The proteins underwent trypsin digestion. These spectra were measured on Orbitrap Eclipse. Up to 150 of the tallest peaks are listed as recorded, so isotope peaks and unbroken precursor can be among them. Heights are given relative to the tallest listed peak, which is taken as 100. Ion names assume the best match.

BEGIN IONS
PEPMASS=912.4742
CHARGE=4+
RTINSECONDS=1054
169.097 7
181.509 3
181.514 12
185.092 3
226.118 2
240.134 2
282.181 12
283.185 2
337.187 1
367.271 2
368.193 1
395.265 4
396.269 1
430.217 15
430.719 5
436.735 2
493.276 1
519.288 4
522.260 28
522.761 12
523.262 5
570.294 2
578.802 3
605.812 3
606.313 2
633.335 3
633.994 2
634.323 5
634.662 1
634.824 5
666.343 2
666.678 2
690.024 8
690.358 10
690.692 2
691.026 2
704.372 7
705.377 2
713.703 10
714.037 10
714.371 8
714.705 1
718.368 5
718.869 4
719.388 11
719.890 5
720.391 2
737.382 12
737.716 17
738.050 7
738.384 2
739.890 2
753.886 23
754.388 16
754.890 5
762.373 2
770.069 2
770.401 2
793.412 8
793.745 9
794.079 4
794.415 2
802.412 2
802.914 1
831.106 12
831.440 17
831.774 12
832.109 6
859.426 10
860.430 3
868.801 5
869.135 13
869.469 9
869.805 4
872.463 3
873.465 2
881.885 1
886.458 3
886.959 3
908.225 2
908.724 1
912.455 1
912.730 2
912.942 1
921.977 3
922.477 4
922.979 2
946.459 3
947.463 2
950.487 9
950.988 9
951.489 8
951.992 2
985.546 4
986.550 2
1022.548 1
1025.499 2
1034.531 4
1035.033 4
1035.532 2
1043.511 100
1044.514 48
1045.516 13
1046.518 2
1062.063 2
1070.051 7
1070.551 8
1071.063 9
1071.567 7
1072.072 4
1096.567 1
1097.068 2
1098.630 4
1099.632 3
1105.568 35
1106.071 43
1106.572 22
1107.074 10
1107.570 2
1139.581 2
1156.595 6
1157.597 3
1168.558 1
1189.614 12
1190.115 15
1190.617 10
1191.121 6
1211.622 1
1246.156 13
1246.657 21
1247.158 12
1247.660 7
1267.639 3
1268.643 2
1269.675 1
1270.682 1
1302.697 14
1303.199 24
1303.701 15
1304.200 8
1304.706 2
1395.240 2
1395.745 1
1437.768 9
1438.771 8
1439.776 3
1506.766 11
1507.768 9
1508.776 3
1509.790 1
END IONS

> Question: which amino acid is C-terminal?
That is arginine (R).

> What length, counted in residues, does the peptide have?
40 residues in total.

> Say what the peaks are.
* 169.10 = int PA
* 185.09 = int PS
* 226.12 = int AGP
* 240.13 = int PAA
* 282.18 = int PAL
* 283.19 = int PAL isotope
* 337.19 = int PAAP
* 395.27 = int PALL
* 396.27 = int PALL isotope
* 430.22 = y(9)^2+
* 430.72 = y(9)^2+ isotope
* 519.29 = y(5)
* 522.26 = y(11)^2+
* 522.76 = y(11)^2+ isotope
* 523.26 = y(11)^2+ 2nd isotope
* 570.29 = b(11)^2+
* 578.80 = y(12)^2+
* 605.81 = b(12)^2+
* 606.31 = b(12)^2+ isotope
* 633.99 = b(21)^3+
* 666.34 = b(22)^3+
* 666.68 = b(22)^3+ isotope
* 690.02 = b(23)^3+
* 690.36 = b(23)^3+ isotope
* 690.69 = b(23)^3+ 2nd isotope
* 691.03 = b(23)^3+ 3rd isotope
* 713.70 = b(24)^3+
* 714.04 = b(24)^3+ isotope
* 714.37 = b(24)^3+ 2nd isotope
* 714.71 = b(24)^3+ 3rd isotope
* 718.37 = b(15)^2+
* 718.87 = b(15)^2+ isotope
* 719.39 = y(15)^2+
* 719.89 = y(15)^2+ isotope
* 720.39 = y(15)^2+ 2nd isotope
* 737.38 = b(25)^3+
* 737.72 = b(25)^3+ isotope
* 738.05 = b(25)^3+ 2nd isotope
* 738.38 = b(25)^3+ 3rd isotope
* 753.89 = b(16)^2+
* 754.39 = b(16)^2+ isotope
* 754.89 = b(16)^2+ 2nd isotope
* 762.37 = y(8)
* 793.41 = b(27)^3+
* 793.75 = b(27)^3+ isotope
* 794.08 = b(27)^3+ 2nd isotope
* 794.42 = b(27)^3+ 3rd isotope
* 802.41 = b(17)^2+
* 802.91 = b(17)^2+ isotope
* 831.11 = b(28)^3+
* 831.44 = b(28)^3+ isotope
* 831.77 = b(28)^3+ 2nd isotope
* 832.11 = b(28)^3+ 3rd isotope
* 859.43 = y(9)
* 860.43 = y(9) isotope
* 868.80 = b(29)^3+
* 869.14 = b(29)^3+ isotope
* 869.47 = b(29)^3+ 2nd isotope
* 869.81 = b(29)^3+ 3rd isotope
* 886.46 = b(19)^2+
* 886.96 = b(19)^2+ isotope
* 908.23 = parent-NH3^4+
* 921.98 = b(20)^2+
* 922.48 = b(20)^2+ isotope
* 922.98 = b(20)^2+ 2nd isotope
* 946.46 = y(10)
* 947.46 = y(10) isotope
* 950.49 = b(21)^2+
* 950.99 = b(21)^2+ isotope
* 951.49 = b(21)^2+ 2nd isotope
* 951.99 = b(21)^2+ 3rd isotope
* 1022.55 = y(23)^2+
* 1025.50 = y(11)-H2O
* 1034.53 = b(23)^2+
* 1035.03 = b(23)^2+ isotope
* 1035.53 = b(23)^2+ 2nd isotope
* 1043.51 = y(11)
* 1044.51 = y(11) isotope
* 1045.52 = y(11) 2nd isotope
* 1046.52 = y(11) 3rd isotope
* 1062.06 = y(24)-H2O^2+
* 1070.05 = b(24)^2+
* 1070.55 = b(24)^2+ isotope
* 1096.57 = b(25)-H2O^2+
* 1097.07 = b(25)-H2O^2+ isotope
* 1105.57 = b(25)^2+
* 1106.07 = b(25)^2+ isotope
* 1106.57 = b(25)^2+ 2nd isotope
* 1107.07 = b(25)^2+ 3rd isotope
* 1139.58 = b(11)
* 1156.60 = y(12)
* 1157.60 = y(12) isotope
* 1189.61 = b(27)^2+
* 1190.12 = b(27)^2+ isotope
* 1190.62 = b(27)^2+ 2nd isotope
* 1191.12 = b(27)^2+ 3rd isotope
* 1246.16 = b(28)^2+
* 1246.66 = b(28)^2+ isotope
* 1247.16 = b(28)^2+ 2nd isotope
* 1247.66 = b(28)^2+ 3rd isotope
* 1267.64 = b(13)
* 1268.64 = b(13) isotope
* 1269.68 = y(13)
* 1270.68 = y(13) isotope
* 1302.70 = b(29)^2+
* 1303.20 = b(29)^2+ isotope
* 1303.70 = b(29)^2+ 2nd isotope
* 1304.20 = b(29)^2+ 3rd isotope
* 1437.77 = y(15)
* 1438.77 = y(15) isotope
* 1439.78 = y(15) 2nd isotope
* 1506.77 = b(16)
* 1507.77 = b(16) isotope
* 1508.78 = b(16) 2nd isotope
* 1509.79 = b(16) 3rd isotope

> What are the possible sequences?
HRLAATTTATDAGPAAPPAAGPAAAPALLPSPGADVSASR, probability 99%

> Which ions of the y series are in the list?
y5, y8, y9, y10, y11, y12, y13, y15 and y23.